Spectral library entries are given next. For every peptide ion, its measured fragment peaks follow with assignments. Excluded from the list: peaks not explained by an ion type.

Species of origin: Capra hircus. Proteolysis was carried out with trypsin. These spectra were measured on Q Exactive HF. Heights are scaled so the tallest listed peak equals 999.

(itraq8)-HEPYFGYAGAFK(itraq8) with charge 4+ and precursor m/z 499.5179
mz:101.07 | height:56 | id:internal-AG-CO;
mz:102.05 | height:40 | id:imm. E;
mz:110.07 | height:113 | id:imm. H;
mz:129.07 | height:53 | id:internal-AG;
mz:136.08 | height:999 | id:imm. Y;
mz:193.10 | height:52 | id:internal-GY-CO;
mz:200.10 | height:17 | id:internal-AGA;
mz:205.10 | height:27 | id:internal-FG;
mz:221.09 | height:25 | id:internal-GY;
mz:221.64 | height:120 | id:b1++;
mz:233.13 | height:220 | id:internal-PY-CO;
mz:235.11 | height:26 | id:internal-YA;
mz:261.12 | height:74 | id:internal-PY;
mz:286.16 | height:333 | id:b2++;
mz:292.13 | height:20 | id:internal-GYA;
mz:299.70 | height:131 | id:y2++;
mz:305.21 | height:93 | id:tag ion;
mz:334.69 | height:420 | id:b3++;
mz:368.16 | height:22 | id:internal-YFG;
mz:407.21 | height:20 | id:b4-H2O++;
mz:408.19 | height:17 | id:internal-PYF;
mz:414.27 | height:64 | id:a1+;
mz:416.22 | height:377 | id:b4++;
mz:442.27 | height:269 | id:b1+;
mz:451.32 | height:777 | id:y1+;
mz:465.21 | height:55 | id:internal-PYFG;
mz:489.75 | height:181 | id:b5++;
mz:509.26 | height:18 | id:b6-H2O++;
mz:518.26 | height:666 | id:b6++;
mz:543.31 | height:62 | id:a2+;
mz:571.31 | height:552 | id:b2+;
mz:598.38 | height:204 | id:y2+;
mz:599.79 | height:62 | id:b7++;
mz:635.31 | height:19 | id:b8++;
mz:668.36 | height:20 | id:b3+;
mz:726.44 | height:25 | id:y4+;
mz:803.43 | height:42 | id:a4+;
mz:831.43 | height:88 | id:b4+;
mz:978.50 | height:26 | id:b5+;
mz:1035.52 | height:242 | id:b6+
Reliability: high, 99%